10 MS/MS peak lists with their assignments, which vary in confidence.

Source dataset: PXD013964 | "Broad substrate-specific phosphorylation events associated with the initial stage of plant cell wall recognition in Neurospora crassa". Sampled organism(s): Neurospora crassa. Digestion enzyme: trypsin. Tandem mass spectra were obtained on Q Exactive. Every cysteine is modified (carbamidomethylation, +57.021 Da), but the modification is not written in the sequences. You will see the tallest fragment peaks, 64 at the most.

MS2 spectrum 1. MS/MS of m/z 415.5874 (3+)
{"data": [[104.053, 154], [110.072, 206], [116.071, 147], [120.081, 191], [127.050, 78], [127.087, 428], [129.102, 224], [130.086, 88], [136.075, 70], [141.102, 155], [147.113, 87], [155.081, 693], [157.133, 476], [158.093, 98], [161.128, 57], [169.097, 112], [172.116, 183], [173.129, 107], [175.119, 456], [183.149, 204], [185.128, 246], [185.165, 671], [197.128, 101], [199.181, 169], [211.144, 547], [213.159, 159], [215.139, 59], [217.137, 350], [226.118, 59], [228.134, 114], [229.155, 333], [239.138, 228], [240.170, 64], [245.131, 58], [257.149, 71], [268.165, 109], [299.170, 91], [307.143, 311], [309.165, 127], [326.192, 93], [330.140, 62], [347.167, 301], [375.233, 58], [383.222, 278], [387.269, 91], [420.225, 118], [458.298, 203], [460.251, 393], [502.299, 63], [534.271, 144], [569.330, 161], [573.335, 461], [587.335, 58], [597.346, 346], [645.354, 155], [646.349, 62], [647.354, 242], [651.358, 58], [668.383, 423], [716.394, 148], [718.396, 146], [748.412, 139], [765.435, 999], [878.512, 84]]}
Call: no reliable match

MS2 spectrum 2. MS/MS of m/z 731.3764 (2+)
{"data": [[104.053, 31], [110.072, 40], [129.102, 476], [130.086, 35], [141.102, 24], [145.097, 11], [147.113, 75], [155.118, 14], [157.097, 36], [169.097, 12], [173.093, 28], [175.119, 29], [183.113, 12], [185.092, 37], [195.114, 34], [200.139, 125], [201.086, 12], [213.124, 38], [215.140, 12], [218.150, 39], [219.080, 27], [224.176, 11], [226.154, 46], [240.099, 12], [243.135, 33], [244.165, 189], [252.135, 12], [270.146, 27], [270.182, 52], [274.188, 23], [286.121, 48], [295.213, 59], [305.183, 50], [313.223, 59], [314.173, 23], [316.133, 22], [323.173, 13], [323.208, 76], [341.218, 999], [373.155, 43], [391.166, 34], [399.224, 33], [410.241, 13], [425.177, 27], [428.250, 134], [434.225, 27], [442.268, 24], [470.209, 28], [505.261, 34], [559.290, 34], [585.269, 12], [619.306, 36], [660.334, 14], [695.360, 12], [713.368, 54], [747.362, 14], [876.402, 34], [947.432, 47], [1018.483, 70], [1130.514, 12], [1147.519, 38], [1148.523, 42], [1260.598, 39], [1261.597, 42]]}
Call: AKLEAAEQNAESAK with an M+2 precursor (confidence 99%)
Peak annotations: 129.10 y1-H2O; 130.09 y1-NH3; 147.11 y1; 183.11 b2-NH3; 200.14 b2; 218.15 y2; 295.21 b3-H2O; 305.18 y3; 313.22 b3; 314.17 int. LEA; 434.23 y4; 442.27 b4; 505.26 y5; 619.31 y6; 695.36 b7-H2O; 747.36 y7; 876.40 y8; 947.43 y9; 1018.48 y10; 1130.51 y11-NH3; 1147.52 y11; 1148.52 y11+i; 1260.60 y12; 1261.60 y12+i

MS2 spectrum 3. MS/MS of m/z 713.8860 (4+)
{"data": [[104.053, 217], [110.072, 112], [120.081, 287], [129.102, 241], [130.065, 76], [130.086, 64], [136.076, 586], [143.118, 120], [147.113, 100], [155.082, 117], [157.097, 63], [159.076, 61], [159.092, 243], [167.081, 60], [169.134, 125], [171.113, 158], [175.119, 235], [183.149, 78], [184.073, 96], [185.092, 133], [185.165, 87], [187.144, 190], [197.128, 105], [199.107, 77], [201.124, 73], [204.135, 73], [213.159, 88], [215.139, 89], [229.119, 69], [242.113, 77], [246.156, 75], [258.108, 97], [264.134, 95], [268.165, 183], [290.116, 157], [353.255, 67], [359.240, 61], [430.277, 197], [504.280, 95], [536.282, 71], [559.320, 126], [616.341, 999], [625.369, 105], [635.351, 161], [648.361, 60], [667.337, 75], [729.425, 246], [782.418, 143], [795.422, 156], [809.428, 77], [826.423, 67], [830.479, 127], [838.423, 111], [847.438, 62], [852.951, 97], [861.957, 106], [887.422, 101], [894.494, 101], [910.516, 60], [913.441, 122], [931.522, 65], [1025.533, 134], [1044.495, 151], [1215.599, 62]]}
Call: GLLDHVFKPVVEETASPTTTLGEALAR with an M+1 precursor (confidence 99%)
Peak annotations: 110.07 Imm-H; 120.08 Imm-F; 143.12 a2; 157.10 int. SP-CO; 159.08 int. AS; 167.08 int. SP-H2O; 169.13 int. PV-CO; 171.11 b2; 175.12 y1; 185.09 int. SP; 187.14 int. TL-CO; 197.13 int. PV; 199.11 int. PT; 201.12 int. LD-CO; 215.14 int. TL; 229.12 int. LD; 246.16 y2; 258.11 int. GEA; 359.24 y3; 430.28 y4; 536.28 b5; 559.32 y5; 616.34 y6; 635.35 b6; 729.43 y7; 782.42 b7; 809.43 b15-H2O²⁺; 830.48 y8; 852.95 b16-H2O²⁺; 861.96 b16²⁺; 910.52 b8; 931.52 y9

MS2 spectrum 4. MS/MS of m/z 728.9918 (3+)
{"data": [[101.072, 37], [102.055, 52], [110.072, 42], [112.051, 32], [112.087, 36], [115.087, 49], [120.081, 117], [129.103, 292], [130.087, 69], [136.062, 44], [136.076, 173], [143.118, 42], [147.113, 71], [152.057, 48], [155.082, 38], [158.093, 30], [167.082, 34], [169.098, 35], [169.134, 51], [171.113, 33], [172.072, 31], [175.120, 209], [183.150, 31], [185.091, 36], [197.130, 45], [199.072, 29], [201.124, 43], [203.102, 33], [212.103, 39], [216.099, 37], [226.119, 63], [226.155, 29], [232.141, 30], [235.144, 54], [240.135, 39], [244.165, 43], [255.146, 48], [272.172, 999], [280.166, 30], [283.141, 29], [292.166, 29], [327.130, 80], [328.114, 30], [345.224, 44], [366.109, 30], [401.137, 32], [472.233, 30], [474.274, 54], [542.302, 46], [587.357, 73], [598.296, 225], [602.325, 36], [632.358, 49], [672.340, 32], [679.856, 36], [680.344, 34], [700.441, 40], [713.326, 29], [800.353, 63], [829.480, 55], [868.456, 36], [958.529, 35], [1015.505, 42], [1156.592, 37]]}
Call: YKES(+79.97)LGLGGGNDLSDPNDPR with an M+1 precursor (confidence 70%) / YKESLGLGGGNDLS(+79.97)DPNDPR with an M+1 precursor (confidence 15%) / anything else (confidence 15%)
Peak annotations for the first candidate: 102.06 Imm-E; 112.09 Imm-R-NH3; 136.08 Imm-Y; 143.12 int. LG-CO; 158.09 y1-NH3; 171.11 int. LG; 172.07 int. GN; 175.12 y1; 201.12 int. LS; 212.10 int. PN; 255.15 y2-NH3; 272.17 y2; 292.17 b2; 327.13 int. DPN; 598.30 y5; 713.33 y6; 800.35 y7

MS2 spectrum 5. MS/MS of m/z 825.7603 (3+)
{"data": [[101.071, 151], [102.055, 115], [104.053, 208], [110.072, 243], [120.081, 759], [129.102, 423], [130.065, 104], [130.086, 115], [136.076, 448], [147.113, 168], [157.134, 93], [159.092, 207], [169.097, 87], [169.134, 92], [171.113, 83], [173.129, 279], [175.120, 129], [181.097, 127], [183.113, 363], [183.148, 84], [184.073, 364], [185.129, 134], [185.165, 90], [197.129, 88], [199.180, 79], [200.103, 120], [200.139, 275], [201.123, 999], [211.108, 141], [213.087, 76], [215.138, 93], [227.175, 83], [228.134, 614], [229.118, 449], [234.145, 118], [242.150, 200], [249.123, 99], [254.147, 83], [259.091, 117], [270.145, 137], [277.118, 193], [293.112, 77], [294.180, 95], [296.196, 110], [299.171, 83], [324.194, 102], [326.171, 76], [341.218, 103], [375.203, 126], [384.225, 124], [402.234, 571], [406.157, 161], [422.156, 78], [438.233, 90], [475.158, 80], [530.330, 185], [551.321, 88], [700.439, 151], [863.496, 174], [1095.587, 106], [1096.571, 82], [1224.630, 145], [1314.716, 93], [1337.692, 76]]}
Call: EVINLFEEYIETMYGIKPASK with an M+1 precursor (confidence 99%)
Peak annotations: 102.06 a1; 104.05 Imm-M; 120.08 Imm-F; 129.10 y1-H2O; 130.09 y1-NH3; 136.08 Imm-Y; 147.11 y1; 169.10 int. PA; 171.11 int. GI; 200.14 int. IN-CO; 201.12 a2; 211.11 b2-H2O; 228.13 int. IN; 229.12 b2; 234.15 y2; 249.12 int. FE-CO; 259.09 int. EE; 277.12 int. FE; 293.11 int. EY; 324.19 b3-H2O; 341.22 int. INL; 375.20 int. NLF; 384.23 y4-H2O; 402.23 y4; 422.16 int. EEY; 438.23 b4-H2O; 530.33 y5; 551.32 b5-H2O; 700.44 y7; 863.50 y8; 1095.59 y10; 1224.63 y11

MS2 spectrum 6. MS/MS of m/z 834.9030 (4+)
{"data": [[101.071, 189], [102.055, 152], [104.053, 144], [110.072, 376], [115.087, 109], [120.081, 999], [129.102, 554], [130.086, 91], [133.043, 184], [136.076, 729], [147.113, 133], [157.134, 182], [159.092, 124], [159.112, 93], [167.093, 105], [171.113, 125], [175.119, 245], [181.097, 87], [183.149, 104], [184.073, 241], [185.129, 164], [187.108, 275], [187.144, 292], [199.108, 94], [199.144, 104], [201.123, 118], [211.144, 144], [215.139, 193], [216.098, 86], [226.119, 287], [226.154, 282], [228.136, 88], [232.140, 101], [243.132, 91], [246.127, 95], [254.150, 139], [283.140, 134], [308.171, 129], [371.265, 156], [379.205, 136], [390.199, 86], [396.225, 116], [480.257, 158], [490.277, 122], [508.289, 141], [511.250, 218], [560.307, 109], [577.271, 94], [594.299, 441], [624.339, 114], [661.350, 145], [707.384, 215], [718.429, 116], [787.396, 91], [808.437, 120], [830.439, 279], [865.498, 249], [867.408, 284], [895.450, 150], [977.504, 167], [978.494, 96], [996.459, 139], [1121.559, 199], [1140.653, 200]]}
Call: LAPQGIDIYYENVGGEHLDAALECLNTFGR with an M+1 precursor (confidence 50%) / LAPQGIDIYYEN(+0.98)VGGEHLDAALECLNTFGR (confidence 30%) / LAPQ(+0.98)GIDIYYENVGGEHLDAALECLNTFGR (confidence 10%)
Peak annotations for the first candidate: 101.07 Imm-Q; 102.06 Imm-E; 110.07 Imm-H; 120.08 Imm-F; 133.04 Imm-C(cam); 136.08 Imm-Y; 157.13 a2; 175.12 y1; 185.13 b2; 232.14 y2; 283.14 int. PQG; 379.21 y3; 396.23 int. PQGI; 480.26 y4; 511.25 int. PQGID; 577.27 y5-NH3; 594.30 y5; 624.34 int. PQGIDI; 707.38 y6; 867.41 y7; 996.46 y8

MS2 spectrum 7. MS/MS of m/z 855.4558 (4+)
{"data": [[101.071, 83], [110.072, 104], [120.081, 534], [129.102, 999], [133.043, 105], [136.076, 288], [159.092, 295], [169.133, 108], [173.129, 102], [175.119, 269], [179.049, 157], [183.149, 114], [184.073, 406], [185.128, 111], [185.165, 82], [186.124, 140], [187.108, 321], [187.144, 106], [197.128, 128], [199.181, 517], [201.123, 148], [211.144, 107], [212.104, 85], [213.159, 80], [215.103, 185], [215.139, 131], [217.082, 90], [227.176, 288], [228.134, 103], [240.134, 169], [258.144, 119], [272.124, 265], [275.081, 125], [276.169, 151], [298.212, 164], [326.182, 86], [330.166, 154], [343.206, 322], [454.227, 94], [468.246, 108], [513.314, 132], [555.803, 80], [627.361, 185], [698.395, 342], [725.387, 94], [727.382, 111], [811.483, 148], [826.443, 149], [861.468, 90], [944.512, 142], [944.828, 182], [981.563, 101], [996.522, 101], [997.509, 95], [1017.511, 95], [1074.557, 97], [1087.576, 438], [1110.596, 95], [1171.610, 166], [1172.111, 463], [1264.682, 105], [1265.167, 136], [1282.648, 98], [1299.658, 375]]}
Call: DVGVTLPPLGQYAVGNLFFKPDPETLQESKR with an M+3 precursor (confidence 55%) / anything else (confidence 45%)
Peak annotations: 101.07 Imm-Q; 120.08 Imm-F; 136.08 Imm-Y; 175.12 y1; 187.11 a2; 215.10 b2; 228.13 int. AVG; 240.13 int. GVT-H2O; 258.14 int. GVT; 272.12 b3; 454.23 b5-H2O; 1087.58 y9; 1299.66 y11

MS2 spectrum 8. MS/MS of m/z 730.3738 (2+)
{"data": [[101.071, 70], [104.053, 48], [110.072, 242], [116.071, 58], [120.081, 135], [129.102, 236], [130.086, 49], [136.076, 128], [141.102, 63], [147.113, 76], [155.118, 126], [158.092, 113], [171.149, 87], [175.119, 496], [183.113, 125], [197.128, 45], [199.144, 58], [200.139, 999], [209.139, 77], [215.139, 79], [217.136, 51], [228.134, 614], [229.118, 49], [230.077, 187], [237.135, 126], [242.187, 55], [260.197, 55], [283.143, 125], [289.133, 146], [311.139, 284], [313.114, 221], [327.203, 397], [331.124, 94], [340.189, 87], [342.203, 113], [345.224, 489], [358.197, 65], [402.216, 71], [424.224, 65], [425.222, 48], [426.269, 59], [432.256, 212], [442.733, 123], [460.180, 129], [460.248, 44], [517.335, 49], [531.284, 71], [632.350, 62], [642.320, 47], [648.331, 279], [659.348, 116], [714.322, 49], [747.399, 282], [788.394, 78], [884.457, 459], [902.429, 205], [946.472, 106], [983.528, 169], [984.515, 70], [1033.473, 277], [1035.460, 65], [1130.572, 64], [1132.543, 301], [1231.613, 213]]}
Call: NIVVMNEQADGIR with an M+1 precursor (confidence 99%)
Peak annotations: 101.07 Imm-Q; 104.05 Imm-M; 158.09 y1-NH3; 171.15 int. VV-CO; 175.12 y1; 199.14 int. VV; 200.14 a2; 228.13 b2; 327.20 b3; 345.22 y3; 426.27 b4; 460.25 y4; 531.28 y5; 642.32 y6-NH3; 659.35 y6; 788.39 y7; 902.43 y8; 1033.47 y9; 1132.54 y10; 1231.61 y11

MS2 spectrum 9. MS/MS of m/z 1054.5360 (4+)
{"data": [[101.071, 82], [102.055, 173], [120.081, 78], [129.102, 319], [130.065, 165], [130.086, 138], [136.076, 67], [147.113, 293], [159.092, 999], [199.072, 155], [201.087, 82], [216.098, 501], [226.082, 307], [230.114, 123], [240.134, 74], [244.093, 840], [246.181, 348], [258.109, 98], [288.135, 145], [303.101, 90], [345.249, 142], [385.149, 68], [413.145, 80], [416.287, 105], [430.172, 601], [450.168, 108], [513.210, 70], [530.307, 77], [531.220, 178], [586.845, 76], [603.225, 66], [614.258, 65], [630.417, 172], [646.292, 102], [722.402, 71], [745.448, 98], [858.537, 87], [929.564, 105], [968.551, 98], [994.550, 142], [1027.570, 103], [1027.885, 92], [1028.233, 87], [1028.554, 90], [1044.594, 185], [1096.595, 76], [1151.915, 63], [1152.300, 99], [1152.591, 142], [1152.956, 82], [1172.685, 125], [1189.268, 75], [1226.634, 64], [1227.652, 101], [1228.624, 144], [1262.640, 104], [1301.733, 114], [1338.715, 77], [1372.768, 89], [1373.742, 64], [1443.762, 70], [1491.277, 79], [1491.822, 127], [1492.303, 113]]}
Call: NEWTTQEEDVPYLRPLIDQIEAEAAEKDALDTLAVVK with an M+2 precursor (confidence 80%) / NEWTTQEEDVPYLRPLIDQ(+0.98)IEAEAAEKDALDTLAVVK with an M+1 precursor (confidence 15%)
Peak annotations for the first candidate: 101.07 Imm-Q; 102.06 Imm-E; 129.10 y1-H2O; 130.09 y1-NH3; 136.08 Imm-Y; 147.11 y1; 159.09 Imm-W; 201.09 int. EA; 216.10 a2; 226.08 b2-H2O; 230.11 int. TQ; 244.09 b2; 246.18 y2; 258.11 int. QE; 288.14 int. WT; 345.25 y3; 413.15 b3-NH3; 416.29 y4; 430.17 b3; 513.21 b4-H2O; 530.31 int. PYLR; 531.22 b4; 586.85 y11²⁺; 614.26 b5-H2O; 630.42 y6; 722.40 y14²⁺; 745.45 y7; 858.54 y8; 929.56 y9; 994.55 y27³⁺; 1027.57 y28³⁺; 1044.59 y10; 1172.69 y11; 1301.73 y12; 1372.77 y13

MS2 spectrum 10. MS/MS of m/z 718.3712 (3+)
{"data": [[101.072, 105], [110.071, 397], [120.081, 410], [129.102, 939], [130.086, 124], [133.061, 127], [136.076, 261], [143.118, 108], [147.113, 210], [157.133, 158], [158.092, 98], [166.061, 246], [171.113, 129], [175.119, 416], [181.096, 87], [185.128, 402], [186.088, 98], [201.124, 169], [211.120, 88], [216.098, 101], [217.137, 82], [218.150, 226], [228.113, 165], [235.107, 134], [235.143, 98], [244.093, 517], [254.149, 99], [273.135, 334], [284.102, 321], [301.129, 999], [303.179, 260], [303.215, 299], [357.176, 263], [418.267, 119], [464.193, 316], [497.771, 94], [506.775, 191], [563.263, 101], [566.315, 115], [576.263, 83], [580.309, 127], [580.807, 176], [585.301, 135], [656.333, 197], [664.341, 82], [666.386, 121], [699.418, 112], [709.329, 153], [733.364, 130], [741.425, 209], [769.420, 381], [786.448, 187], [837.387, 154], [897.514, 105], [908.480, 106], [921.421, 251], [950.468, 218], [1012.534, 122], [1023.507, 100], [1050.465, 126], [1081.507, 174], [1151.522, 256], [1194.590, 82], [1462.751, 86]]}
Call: YHYVKPTLQDNQTFSLAK (confidence 99%)
Peak annotations: 101.07 Imm-Q; 110.07 Imm-H; 120.08 Imm-F; 129.10 y1-H2O; 130.09 y1-NH3; 136.08 Imm-Y; 147.11 y1; 201.12 y2-NH3; 218.15 y2; 273.14 a2; 301.13 b2; 357.18 int. LQD; 418.27 y4; 464.19 b3; 563.26 b4; 666.39 y6; 908.48 y8; 1023.51 y9; 1462.75 y13